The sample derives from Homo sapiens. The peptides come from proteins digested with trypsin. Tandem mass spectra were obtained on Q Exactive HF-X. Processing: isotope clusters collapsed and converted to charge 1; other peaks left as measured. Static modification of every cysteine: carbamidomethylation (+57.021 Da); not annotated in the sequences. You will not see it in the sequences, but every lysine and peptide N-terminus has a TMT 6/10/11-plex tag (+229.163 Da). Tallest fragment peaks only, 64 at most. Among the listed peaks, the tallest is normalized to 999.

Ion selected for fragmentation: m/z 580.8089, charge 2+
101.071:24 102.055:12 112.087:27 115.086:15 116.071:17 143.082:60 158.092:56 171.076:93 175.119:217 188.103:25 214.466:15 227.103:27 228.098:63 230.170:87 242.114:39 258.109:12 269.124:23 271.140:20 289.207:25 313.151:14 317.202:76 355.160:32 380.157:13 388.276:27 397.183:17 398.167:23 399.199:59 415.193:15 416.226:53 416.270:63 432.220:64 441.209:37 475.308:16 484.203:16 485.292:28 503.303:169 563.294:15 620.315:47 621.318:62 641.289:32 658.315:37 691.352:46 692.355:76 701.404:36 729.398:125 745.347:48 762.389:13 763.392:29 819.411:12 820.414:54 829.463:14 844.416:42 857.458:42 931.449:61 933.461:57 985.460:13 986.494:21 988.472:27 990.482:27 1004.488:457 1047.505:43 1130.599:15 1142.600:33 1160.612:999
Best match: SVSPEQER 0.98
Chemical formula: C45[13C]4H82N13[15N]O18
Monoisotopic mass: 1159.6036 Da
Precursor error: -0.3 ppm
Intensity explained: 58%
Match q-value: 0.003
Source protein: TBC1 domain family member 17 (TBC1D17, Q9HA65)
Location: 356-363
Species: Homo sapiens
Order taken from the database: P4-E5
Fragment ions: 175.119 [y1], 432.220 [y3], 658.315 [y5], 745.347 [y6], 844.416 [y7], 317.202 [b1], 416.270 [b2], 503.303 [b3], 729.398 [b5], 857.458 [b6], 986.494 [b7], 158.092 [y1-NH3], 415.193 [y3-NH3], 641.289 [y5-NH3], 485.292 [b3-H2O], 289.207 [a1], 388.276 [a2], 475.308 [a3], 701.404 [a5], 829.463 [a6], 1160.612 [precursor], 355.160 [internal PEQ], 484.203 [internal PEQE], 101.071 [immonium Q], 102.055 [immonium E], 112.087 [immonium R-NH3], 230.170 [cleaved tag]